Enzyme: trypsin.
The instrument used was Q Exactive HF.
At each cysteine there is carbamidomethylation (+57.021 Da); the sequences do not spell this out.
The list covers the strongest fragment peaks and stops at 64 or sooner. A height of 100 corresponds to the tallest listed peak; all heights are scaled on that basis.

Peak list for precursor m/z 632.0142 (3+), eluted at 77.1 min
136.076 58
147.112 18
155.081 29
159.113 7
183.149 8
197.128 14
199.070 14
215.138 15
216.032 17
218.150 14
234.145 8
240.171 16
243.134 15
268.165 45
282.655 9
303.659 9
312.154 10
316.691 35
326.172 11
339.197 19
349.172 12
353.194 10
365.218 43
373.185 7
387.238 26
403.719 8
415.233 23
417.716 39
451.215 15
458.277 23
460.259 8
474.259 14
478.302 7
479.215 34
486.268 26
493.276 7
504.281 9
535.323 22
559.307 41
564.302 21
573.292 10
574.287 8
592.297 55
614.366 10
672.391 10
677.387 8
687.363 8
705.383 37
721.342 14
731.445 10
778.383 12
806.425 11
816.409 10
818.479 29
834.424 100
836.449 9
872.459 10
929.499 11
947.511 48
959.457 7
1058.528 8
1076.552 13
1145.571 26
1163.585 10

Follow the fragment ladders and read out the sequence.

For the precursor at m/z 632.0142 in charge state 3+, the neutral mass is 1893.021 Da.

Reading the y ions from the C-terminus, with water plus a proton (19.018) as the start:
y1 147.112: +128.094 = K
y2 218.150: +71.038 = A
y3 365.218: +147.068 = F
y4 478.302: +113.084 = L/I
y5 535.323: +57.021 = G
y7 731.445: +196.122 = tentatively P + V, order unknown
y8 818.479: +87.034 = S
Last y ion to MH+: 1075.55 = a stretch that the mass alone does not identify

b ladder (N-terminus first), start = proton (1.007):
b 479.215: +478.208 = a stretch that the mass alone does not identify
b 592.297: +113.082 = L/I
b 705.383: +113.086 = L/I
b 834.424: +129.041 = E
b 947.511: +113.087 = L/I
b 1076.552: +129.041 = E
b 1163.585: +87.033 = S

Result: [478.208]LLELES[196.122]GLFAK, incomplete where a mass is shown. L stands for leucine or isoleucine, which have the same mass.

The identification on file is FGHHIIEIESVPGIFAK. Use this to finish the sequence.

The gap of 478.208 is FGHH, calculated 478.208.
The gap of 196.122 is VP, calculated 196.121.
Total: 1893.015 Da calculated, 1893.021 Da from the precursor.

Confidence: confident, 99%
What each peak is:
b7: 834.424
b5: 592.297
b8: 947.511
y5++: 268.165
y3: 365.218
b7++: 417.716
b6: 705.383
y6++: 316.691
b4: 479.215
y8: 818.479
internal PG: 155.081
b10-H2O: 1145.571
internal PGIFA: 486.268
internal PGIF: 415.233
y5: 535.323
a5: 564.302
y1: 147.112
internal IE: 243.134
internal IE-CO: 215.138
b8++: 474.259
internal VP: 197.128
y2: 218.150
b9: 1076.552
b8-H2O: 929.499
a7: 806.425
y7: 731.445
b10: 1163.585
b10-H2O++: 573.292
b6++: 353.194
b7-H2O: 816.409
b5-H2O: 574.287
a6: 677.387
y4: 478.302
internal HIIE: 493.276